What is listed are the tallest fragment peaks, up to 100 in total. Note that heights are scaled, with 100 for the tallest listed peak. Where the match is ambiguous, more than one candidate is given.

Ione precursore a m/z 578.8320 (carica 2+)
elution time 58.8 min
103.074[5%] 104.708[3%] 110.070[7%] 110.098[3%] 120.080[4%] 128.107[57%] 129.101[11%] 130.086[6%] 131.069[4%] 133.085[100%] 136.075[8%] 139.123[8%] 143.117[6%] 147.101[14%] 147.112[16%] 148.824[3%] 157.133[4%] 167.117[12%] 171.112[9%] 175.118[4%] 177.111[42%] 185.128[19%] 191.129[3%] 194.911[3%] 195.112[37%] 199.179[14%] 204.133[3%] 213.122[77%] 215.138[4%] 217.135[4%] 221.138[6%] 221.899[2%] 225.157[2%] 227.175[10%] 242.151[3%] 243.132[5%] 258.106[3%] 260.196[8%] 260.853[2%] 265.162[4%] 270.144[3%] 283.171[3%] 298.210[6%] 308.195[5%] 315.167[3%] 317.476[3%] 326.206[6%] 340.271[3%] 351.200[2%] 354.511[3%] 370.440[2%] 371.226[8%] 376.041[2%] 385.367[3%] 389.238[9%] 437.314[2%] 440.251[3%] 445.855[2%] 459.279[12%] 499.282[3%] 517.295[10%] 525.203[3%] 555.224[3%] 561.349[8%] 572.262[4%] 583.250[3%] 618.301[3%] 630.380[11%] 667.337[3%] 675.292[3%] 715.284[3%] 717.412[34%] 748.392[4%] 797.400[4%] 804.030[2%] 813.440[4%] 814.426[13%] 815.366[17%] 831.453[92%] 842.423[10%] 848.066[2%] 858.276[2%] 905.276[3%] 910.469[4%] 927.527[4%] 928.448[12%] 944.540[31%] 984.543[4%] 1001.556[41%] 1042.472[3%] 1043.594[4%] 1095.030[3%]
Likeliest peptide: (+42.01)-LGINSLQELK
Confidence: high
PTMs: acetylation on the N-terminus | Mass error: -0.4 ppm | Explained intensity: 56% | Protein: Tumor protein D52 (TPD52, P55327) | Position in protein: 111-120 | Precursor neutral mass: 1155.649 Da | Order taken from the database: none
Assigned peaks:
128.11 a1
129.10 y1-H2O
130.09 y1-NH3
143.12 internal GI-CO
147.11 y1
171.11 internal GI
185.13 a2
195.11 b2-H2O
213.12 b2
215.14 internal EL-CO
242.15 internal LQ
243.13 internal EL
258.11 internal QE
260.20 y2
298.21 a3
308.20 b3-H2O
315.17 internal INS
326.21 b3
371.23 y3-H2O
389.24 y3
440.25 b4
499.28 y4-H2O
517.30 y4
630.38 y5
717.41 y6
813.44 y7-H2O
814.43 y7-NH3
831.45 y7
944.54 y8
1001.56 y9

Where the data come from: The sample was sourced from Homo sapiens. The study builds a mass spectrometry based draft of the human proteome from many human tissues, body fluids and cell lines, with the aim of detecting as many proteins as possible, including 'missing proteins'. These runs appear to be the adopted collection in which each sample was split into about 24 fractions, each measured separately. The proteins underwent trypsin digestion. Fragmentation used: HCD.